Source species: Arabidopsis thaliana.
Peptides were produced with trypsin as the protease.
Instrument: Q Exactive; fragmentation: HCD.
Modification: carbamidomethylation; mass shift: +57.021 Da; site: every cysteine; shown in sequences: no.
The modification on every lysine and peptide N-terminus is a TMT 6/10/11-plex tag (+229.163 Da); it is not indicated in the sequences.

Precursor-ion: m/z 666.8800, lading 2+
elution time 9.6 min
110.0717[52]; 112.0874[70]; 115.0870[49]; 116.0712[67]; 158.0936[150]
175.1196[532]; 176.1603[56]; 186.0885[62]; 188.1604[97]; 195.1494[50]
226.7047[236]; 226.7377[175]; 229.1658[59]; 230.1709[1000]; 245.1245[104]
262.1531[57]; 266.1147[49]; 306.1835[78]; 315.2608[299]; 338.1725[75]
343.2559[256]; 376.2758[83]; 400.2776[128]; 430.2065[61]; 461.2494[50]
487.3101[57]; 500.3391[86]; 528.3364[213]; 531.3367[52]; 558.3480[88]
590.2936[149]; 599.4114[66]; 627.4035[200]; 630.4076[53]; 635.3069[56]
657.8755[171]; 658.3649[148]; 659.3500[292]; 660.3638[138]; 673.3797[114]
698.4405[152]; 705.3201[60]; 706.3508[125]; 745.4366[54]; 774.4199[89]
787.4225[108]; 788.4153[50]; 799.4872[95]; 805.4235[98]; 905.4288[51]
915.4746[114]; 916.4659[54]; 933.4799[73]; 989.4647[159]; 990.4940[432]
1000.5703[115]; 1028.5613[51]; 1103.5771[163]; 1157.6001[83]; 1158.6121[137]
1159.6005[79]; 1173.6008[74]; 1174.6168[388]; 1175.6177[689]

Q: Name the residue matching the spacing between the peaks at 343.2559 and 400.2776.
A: For a gap of 57.0217, the match is glycine (G), with residue mass 57.0215.

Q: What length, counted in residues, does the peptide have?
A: Residue count: 11.

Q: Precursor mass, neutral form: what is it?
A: 1331.745 Da, calculated as (m/z − 1.00728) × 2.

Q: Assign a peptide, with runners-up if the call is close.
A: LGQVATSNASR, secure

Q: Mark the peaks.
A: 230.1709: intact tag | 175.1196: y1 | 990.4940: y10 | 315.2608: a1 | 343.2559: b1 | 528.3364: b3 | 627.4035: b4 | 657.8755: precursor-H2O^2 | 698.4405: b5 | 158.0936: y1-NH3 | 658.3649: precursor-NH3^2 | 400.2776: b2 | 706.3508: y7 | 1000.5703: b8 | 915.4746: y9-H2O | 787.4225: y8-H2O | 245.1245: y2-NH3 | 805.4235: y8 | 799.4872: b6 | 500.3391: a3 | 933.4799: y9 | 112.0874: imm. R-NH3 | 599.4114: a4 | 186.0885: int. GQ | 430.2065: y4-NH3 | 262.1531: y2 | 635.3069: y6 | 916.4659: y9-NH3 | 788.4153: y8-H2O 13C

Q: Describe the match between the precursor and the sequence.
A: The calculated m/z comes out at 666.8753, for an error of +7.1 ppm.